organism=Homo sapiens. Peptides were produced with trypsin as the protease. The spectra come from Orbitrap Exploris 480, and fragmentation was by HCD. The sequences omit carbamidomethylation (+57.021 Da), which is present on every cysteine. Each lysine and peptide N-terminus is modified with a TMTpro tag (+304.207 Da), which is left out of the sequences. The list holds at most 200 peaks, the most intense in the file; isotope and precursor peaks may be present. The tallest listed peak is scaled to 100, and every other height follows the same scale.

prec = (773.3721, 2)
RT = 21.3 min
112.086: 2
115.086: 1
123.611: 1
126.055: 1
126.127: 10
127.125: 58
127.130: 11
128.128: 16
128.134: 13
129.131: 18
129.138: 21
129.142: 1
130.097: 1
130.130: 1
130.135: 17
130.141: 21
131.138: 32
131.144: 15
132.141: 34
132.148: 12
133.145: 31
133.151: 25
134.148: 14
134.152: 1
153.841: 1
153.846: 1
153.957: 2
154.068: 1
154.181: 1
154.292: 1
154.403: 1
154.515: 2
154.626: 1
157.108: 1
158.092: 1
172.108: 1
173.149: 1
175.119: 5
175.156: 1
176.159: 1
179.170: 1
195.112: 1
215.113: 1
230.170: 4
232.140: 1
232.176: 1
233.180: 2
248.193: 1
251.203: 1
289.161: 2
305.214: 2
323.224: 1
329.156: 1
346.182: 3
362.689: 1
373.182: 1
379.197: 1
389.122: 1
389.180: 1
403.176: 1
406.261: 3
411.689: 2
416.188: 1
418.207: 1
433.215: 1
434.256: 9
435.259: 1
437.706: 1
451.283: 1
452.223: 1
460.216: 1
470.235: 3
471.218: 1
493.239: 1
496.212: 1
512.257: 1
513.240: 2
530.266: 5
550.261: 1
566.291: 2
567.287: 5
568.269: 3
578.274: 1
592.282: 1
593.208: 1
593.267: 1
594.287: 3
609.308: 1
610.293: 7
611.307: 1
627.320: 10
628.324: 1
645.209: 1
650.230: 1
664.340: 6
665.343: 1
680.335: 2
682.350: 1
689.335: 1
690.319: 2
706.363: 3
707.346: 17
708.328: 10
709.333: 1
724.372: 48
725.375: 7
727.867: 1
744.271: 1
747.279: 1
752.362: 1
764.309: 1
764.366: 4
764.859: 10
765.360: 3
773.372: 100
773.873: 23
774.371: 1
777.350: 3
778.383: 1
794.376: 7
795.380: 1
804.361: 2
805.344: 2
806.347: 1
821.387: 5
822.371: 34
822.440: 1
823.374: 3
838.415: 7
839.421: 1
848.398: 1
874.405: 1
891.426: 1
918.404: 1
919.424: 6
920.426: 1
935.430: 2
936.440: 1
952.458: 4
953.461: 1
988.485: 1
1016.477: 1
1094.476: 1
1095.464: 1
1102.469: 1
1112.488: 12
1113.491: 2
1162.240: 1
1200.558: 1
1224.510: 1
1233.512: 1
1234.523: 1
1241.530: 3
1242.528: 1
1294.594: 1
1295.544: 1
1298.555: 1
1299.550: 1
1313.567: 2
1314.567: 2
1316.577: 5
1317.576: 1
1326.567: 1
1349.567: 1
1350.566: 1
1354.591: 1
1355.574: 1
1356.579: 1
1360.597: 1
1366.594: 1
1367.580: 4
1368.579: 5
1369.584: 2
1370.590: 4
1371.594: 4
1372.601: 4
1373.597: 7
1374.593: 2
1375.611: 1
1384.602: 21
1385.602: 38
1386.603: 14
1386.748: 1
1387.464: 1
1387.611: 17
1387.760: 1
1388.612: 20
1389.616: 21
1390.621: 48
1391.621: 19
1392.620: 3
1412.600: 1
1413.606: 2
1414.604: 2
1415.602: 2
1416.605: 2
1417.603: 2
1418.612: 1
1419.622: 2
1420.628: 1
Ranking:
1) ECNNPPPSGGGR (99%)
Formula: C56[13C]7H101N19[15N]2O22S; Theoretical neutral mass: 1544.7326 Da; Error: -1.9 ppm; Intensity explained: 69%; Bonds covered: 11 of 11; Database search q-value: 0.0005; Organism: Homo sapiens; Measured neutral mass: 1544.730 Da
Matched peaks:
immonium R-NH3 112.086
reporter 126.127
reporter 127.125
reporter 127.130
reporter 128.128
reporter 128.134
reporter 129.131
reporter 129.138
reporter 129.142
reporter 130.130
reporter 130.135
reporter 130.141
reporter 131.138
reporter 131.144
reporter 132.141
reporter 132.148
reporter 133.145
reporter 133.151
reporter 134.148
reporter 134.152
y1-H2O 157.108
y1-NH3 158.092
y1 175.119
PP internal 195.112
y2-NH3 215.113
y2 232.140
y3 289.161
cleaved tag 305.214
y4-NH3 329.156
y4 346.182
y8^2 362.689
PPPS internal 379.197
CNN internal 389.122
a1 406.261
y5-NH3 416.188
y5 433.215
b1 434.256
b1 isotope 435.259
PPPSGG internal 493.239
y6-H2O 512.257
y6-NH3 513.240
y6 530.266
a2 566.291
b2 594.287
y7-H2O 609.308
y7-NH3 610.293
y7 627.320
y7 isotope 628.324
a3 680.335
b3-H2O 690.319
y8-H2O 706.363
y8-NH3 707.346
b3 708.328
b3 isotope 709.333
y8 724.372
y8 isotope 725.375
precursor-H2O^2 764.366
precursor-NH3^2 764.859
precursor-NH3^2 isotope 765.360
precursor^2 773.372
precursor^2 isotope 773.873
precursor^2 2nd isotope 774.371
a4 794.376
a4 isotope 795.380
b4-H2O 804.361
b4-NH3 805.344
b4-NH3 isotope 806.347
y9-NH3 821.387
b4 822.371
b4 isotope 823.374
y9 838.415
y9 isotope 839.421
a5 891.426
b5 919.424
b5 isotope 920.426
y10-NH3 935.430
y10-NH3 isotope 936.440
y10 952.458
y10 isotope 953.461
a6 988.485
b6 1016.477
y11-H2O 1094.476
y11-NH3 1095.464
y11 1112.488
y11 isotope 1113.491
b8 1200.558
b11-NH3 1354.591